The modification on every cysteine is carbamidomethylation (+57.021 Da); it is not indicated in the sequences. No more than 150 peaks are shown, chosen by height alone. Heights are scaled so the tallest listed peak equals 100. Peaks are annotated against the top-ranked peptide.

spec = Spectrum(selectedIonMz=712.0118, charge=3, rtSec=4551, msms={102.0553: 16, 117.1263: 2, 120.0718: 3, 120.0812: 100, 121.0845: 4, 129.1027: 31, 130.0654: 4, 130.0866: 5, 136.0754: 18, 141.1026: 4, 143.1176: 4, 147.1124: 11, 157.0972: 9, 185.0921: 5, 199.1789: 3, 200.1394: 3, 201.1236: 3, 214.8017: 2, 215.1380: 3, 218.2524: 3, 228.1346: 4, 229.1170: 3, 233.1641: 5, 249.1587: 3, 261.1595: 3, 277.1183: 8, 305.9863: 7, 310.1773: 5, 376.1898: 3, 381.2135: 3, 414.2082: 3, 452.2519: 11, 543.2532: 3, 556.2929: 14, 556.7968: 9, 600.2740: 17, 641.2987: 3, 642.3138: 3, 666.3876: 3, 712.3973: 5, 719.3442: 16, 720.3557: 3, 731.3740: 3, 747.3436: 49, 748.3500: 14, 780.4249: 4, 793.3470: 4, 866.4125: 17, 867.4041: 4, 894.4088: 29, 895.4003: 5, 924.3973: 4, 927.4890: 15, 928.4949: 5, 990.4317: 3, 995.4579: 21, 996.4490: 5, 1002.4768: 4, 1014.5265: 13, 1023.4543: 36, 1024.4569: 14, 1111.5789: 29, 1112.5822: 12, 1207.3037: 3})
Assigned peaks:
102.0553	imm. E
120.0812	imm. F
121.0845	imm. F 13C
129.1027	y1-H2O
130.0866	y1-NH3
136.0754	imm. Y
147.1124	y1
157.0972	int. PS-CO
185.0921	int. PS
215.1380	int. TI
277.1183	int. FE
310.1773	y2
381.2135	y3
414.2082	b3
452.2519	y4
543.2532	b4
556.2929	y10^2
556.7968	y10^2 13C
600.2740	b5
666.3876	y6
719.3442	a6
747.3436	b6
748.3500	b6 13C
780.4249	y7
866.4125	a7
894.4088	b7
927.4890	y8
928.4949	y8 13C
995.4579	a8
1014.5265	y9
1023.4543	b8
1024.4569	b8 13C
1111.5789	y10
1112.5822	y10 13C
Peptide call: REQEGFFEPSFNTIAAYK
Chance of being right: 99%
Modified residues: none
Formula: C98H140N24O30
Theoretical neutral mass: 2133.0167 Da
Share of listed intensity explained: 84%
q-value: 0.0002
Observed mass: 2133.014 Da
Stretches of unproven order: R1-Q3, T13-I14

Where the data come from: Derived from Clostridioides difficile 630. Experimental condition: strain: 630; material: spores; extract: total spore proteins, urea 8 M. The protease here was trypsin. Instrument and fragmentation method: Q Exactive HF, HCD.